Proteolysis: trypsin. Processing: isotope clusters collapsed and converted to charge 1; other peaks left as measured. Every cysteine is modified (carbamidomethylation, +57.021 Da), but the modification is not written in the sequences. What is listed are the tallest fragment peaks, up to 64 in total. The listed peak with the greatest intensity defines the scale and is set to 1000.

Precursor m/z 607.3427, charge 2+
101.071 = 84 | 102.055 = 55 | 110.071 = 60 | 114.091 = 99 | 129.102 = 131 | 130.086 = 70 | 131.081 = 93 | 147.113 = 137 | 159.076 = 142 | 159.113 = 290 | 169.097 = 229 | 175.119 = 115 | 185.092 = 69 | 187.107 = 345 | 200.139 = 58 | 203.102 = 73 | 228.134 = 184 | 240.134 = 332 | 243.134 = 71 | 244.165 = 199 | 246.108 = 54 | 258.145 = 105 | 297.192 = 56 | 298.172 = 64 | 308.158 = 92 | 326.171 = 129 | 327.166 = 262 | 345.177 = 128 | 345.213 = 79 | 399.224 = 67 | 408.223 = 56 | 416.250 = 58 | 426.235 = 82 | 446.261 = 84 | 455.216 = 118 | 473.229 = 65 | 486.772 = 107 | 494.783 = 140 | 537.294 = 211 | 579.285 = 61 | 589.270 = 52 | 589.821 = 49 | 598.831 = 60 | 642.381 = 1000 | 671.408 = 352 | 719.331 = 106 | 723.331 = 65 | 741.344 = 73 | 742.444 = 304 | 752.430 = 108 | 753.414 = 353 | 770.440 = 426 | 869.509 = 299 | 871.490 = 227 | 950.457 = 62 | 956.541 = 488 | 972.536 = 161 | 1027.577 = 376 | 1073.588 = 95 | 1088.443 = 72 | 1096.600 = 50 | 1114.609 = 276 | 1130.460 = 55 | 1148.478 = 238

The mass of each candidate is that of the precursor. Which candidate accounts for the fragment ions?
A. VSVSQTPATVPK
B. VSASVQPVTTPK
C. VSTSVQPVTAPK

B, namely VSASVQPVTTPK. For the b and y ions, the match counts are 5 for A, 13 for B and 6 for C.

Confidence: very strong, 99%
Explained peaks: 101.071 (Imm-Q); 129.102 (y1-H2O); 130.086 (y1-NH3); 131.081 (internal SA-CO); 147.113 (y1); 159.076 (internal SA); 159.113 (a2); 169.097 (b2-H2O); 185.092 (internal TT-H2O); 187.107 (b2); 200.139 (internal VQ-CO); 203.102 (internal TT); 228.134 (internal VQ); 240.134 (b3-H2O); 244.165 (y2); 246.108 (internal SAS); 258.145 (b3); 327.166 (b4-H2O); 345.177 (b4); 345.213 (y3); 399.224 (internal PVTT); 426.235 (b5-H2O); 446.261 (y4); 598.831 (precursor-NH3 2+); 642.381 (y6); 752.430 (y7-H2O); 753.414 (y7-NH3); 770.440 (y7); 869.509 (y8); 956.541 (y9); 1027.577 (y10); 1096.600 (y11-H2O); 1114.609 (y11)